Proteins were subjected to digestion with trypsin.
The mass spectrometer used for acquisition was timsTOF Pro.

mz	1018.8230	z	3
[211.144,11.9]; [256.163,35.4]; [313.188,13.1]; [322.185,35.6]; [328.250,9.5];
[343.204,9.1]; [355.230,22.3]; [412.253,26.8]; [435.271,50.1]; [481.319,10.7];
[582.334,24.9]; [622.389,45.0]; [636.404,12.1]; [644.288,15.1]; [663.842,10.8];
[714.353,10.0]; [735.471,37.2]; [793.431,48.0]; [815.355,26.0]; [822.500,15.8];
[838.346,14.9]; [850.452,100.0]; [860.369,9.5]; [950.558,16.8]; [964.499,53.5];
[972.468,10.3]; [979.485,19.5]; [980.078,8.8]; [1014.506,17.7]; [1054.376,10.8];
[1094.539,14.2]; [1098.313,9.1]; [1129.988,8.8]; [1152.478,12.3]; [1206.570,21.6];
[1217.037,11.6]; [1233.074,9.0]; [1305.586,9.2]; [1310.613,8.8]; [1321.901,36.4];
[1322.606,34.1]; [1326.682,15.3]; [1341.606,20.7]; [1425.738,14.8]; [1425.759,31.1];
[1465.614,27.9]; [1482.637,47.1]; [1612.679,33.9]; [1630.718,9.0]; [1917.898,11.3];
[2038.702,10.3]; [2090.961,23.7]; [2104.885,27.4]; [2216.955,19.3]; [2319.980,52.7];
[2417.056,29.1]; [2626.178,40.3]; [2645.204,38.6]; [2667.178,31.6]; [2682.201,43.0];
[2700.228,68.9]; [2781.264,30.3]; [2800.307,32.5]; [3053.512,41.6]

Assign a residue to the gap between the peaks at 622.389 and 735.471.
Subtraction gives 113.082, which matches the residue mass of leucine or isoleucine (L/I) (113.084).

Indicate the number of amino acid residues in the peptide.
A total of 28 residues.

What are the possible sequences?
* GVVVGPILSQSSSDVFC[Carbamidomethyl]DNENGPNFLFR (confident, 99%)

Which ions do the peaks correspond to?
850.45: y7
2700.23: y24
964.50: y8
2319.98: y20
435.27: y3
793.43: y6
1482.64: y12
622.39: b7
2682.20: y24-H2O
2626.18: y23-NH3
735.47: b8
322.19: y2
256.16: b3
1322.61: y11
1612.68: y13-NH3
1425.76: b15
2781.26: y25-H2O
1465.61: y12-NH3
2104.89: y18
412.25: b5
815.36: y13^2+
582.33: y4
2090.96: b20
355.23: b4
1341.61: y24-H2O^2+
950.56: b10
822.50: b9
1326.68: b14
211.14: PI internal
1217.04: y21^2+
1305.59: y11-NH3

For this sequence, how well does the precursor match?
The calculated m/z equals 1018.8257; accordingly, the error equals -2.7 ppm.